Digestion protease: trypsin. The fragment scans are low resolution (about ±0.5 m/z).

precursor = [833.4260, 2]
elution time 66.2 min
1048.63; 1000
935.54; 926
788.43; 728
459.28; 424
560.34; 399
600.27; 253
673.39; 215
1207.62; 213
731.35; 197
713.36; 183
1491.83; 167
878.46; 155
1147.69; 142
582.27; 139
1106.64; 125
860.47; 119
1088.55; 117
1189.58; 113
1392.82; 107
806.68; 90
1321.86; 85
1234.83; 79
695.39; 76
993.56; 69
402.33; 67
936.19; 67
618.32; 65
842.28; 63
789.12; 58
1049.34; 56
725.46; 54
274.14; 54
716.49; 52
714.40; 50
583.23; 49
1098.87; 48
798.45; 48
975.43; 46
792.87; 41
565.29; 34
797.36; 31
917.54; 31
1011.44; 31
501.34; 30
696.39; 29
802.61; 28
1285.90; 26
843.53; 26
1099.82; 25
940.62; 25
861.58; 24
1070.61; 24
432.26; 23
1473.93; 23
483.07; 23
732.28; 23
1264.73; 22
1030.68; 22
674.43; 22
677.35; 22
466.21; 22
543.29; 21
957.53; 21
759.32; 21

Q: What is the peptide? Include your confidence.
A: DTQSSVLFDITGQVR
Conf.: secure
Runners-up: n/a

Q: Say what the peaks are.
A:
274.14  y2
402.33  y3
432.26  b4
459.28  y4
501.34  b5-H2O
543.29  y5-NH3
560.34  y5
600.27  b6-H2O
618.32  b6
673.39  y6
674.43  y6 13C
713.36  b7-H2O
725.46  y13^2
731.35  b7
732.28  b7 13C
788.43  y7
860.47  b8-H2O
878.46  b8
917.54  y8-H2O
935.54  y8
975.43  b9-H2O
993.56  b9
1030.68  y9-H2O
1048.63  y9
1088.55  b10-H2O
1106.64  b10
1147.69  y10
1189.58  b11-H2O
1207.62  b11
1234.83  y11
1264.73  b12
1321.86  y12
1392.82  b13
1491.83  b14

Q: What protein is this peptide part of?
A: Major vault protein (Mvp, Q62667, Rattus norvegicus), residues 68 to 82.